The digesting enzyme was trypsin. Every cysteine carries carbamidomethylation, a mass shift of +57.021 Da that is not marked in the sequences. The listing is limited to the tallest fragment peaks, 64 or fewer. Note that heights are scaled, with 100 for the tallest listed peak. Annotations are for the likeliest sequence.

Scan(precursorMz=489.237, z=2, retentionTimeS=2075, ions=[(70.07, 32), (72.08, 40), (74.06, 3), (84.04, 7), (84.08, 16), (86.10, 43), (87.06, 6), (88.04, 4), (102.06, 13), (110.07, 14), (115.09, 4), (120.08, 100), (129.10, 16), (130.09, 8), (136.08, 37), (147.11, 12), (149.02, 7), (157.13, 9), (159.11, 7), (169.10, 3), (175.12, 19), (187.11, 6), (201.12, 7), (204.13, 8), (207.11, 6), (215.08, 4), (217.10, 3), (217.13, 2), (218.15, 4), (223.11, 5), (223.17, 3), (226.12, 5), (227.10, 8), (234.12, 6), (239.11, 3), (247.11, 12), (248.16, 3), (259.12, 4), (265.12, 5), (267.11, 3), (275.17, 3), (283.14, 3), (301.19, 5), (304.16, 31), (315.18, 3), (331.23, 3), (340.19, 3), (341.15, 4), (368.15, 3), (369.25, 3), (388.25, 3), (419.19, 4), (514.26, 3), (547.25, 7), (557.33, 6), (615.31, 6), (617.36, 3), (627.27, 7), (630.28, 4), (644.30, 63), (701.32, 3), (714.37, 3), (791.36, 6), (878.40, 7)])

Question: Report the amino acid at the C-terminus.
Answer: Arginine, symbol R.

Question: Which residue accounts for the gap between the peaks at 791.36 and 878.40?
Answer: Between the peaks lies a gap of 87.04, matching serine (S), for which the residue mass is 87.03.

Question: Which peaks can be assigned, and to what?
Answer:
70.07 → imm(P)
72.08 → imm(V)
84.04 → imm(E-H2O)
88.04 → imm(D)
102.06 → imm(E)
120.08 → imm(F)
159.11 → a2
169.10 → b2-H2O
175.12 → y1
187.11 → b2
226.12 → int(PQ)
265.12 → y4-H2O 2+
304.16 → y2
341.15 → int(PQD)
419.19 → y3
547.25 → y4
627.27 → y5-NH3
644.30 → y5
791.36 → y6
878.40 → y7

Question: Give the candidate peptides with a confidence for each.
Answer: VSFPQDER
Probability: 0.99
Other contenders: none close